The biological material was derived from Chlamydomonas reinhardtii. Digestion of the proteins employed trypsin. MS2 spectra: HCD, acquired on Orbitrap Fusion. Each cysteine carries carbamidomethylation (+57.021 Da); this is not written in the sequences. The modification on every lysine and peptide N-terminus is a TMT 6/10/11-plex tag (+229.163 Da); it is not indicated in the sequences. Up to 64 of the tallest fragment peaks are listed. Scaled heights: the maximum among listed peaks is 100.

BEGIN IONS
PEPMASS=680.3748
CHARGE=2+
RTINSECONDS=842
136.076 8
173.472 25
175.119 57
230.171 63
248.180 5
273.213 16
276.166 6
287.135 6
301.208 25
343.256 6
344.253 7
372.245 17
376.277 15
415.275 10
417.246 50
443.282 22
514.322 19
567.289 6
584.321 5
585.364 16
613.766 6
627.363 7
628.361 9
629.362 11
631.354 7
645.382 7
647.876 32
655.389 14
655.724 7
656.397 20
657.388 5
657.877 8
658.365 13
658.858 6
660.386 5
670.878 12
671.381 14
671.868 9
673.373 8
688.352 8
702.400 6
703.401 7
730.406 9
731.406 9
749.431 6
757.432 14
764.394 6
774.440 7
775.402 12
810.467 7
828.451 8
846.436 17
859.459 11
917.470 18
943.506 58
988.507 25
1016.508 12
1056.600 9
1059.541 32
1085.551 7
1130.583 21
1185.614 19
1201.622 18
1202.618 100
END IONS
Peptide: AAAAAATADLER
Conf.: secure, 99%
Other possibilities: none close
Modified residues: only the fixed ones
Error: -0.5 ppm
Bond coverage: 10 of 11
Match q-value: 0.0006
Source protein: Uncharacterized protein (CHLRE_12g500400v5, A0A2K3D3B3)
Species: Chlamydomonas reinhardtii
Order not shown by the fragments: A8-D9
Fragment annotation: 175.119 -> y1, 417.246 -> y3, 775.402 -> y7, 846.436 -> y8, 917.470 -> y9, 988.507 -> y10, 1059.541 -> y11, 301.208 -> b1, 372.245 -> b2, 443.282 -> b3, 514.322 -> b4, 585.364 -> b5, 656.397 -> b6, 757.432 -> b7, 943.506 -> b9, 1056.600 -> b10, 1185.614 -> b11, 287.135 -> y2-NH3, 810.467 -> b8-H2O, 273.213 -> a1, 344.253 -> a2, 671.381 -> parent-H2O^2, 671.868 -> parent-NH3^2, 230.171 -> cleaved tag